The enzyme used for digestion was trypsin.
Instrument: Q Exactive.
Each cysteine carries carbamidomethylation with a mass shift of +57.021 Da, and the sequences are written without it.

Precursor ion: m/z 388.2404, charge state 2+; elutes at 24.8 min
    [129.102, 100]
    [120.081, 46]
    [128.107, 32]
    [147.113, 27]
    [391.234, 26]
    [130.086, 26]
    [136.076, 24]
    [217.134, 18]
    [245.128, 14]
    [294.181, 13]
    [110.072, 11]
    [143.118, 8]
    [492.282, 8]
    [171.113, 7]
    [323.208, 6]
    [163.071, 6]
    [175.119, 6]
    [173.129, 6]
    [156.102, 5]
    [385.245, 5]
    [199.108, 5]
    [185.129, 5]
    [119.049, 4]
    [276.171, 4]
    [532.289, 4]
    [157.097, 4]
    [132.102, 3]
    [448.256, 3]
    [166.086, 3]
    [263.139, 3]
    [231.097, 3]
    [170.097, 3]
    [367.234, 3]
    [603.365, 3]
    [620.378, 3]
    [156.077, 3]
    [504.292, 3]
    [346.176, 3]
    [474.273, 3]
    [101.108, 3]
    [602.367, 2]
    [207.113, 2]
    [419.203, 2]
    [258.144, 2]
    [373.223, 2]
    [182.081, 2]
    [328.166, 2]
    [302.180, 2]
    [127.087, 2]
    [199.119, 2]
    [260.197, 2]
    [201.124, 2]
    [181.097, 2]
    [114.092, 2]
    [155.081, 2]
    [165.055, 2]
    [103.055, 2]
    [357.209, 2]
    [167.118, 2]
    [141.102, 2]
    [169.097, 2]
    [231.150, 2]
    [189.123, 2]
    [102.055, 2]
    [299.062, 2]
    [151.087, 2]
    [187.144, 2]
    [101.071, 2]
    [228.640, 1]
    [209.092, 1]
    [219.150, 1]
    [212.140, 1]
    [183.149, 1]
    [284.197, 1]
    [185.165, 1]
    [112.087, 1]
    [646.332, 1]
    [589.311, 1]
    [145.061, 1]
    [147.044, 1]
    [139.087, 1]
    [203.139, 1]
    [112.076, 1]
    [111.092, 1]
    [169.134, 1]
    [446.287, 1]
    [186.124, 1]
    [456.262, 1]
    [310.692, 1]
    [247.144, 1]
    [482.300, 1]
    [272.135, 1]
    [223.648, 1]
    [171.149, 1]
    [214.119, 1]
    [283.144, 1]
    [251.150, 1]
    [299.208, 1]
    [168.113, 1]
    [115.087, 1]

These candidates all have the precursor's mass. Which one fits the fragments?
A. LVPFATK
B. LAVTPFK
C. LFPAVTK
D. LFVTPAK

B, LAVTPFK.

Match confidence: 95%
Matched peaks:
- 147.113: y1
- 294.181: y2
- 391.234: y3
- 492.282: y4
- 185.129: b2
- 284.197: b3
- 385.245: b4
- 482.300: b5
- 129.102: y1-H2O
- 130.086: y1-NH3
- 276.171: y2-H2O
- 373.223: y3-H2O
- 474.273: y4-H2O
- 167.118: b2-H2O
- 367.234: b4-H2O
- 328.166: int(TPF-H2O)
- 346.176: int(TPF)
- 101.108: Imm-K
- 120.081: Imm-F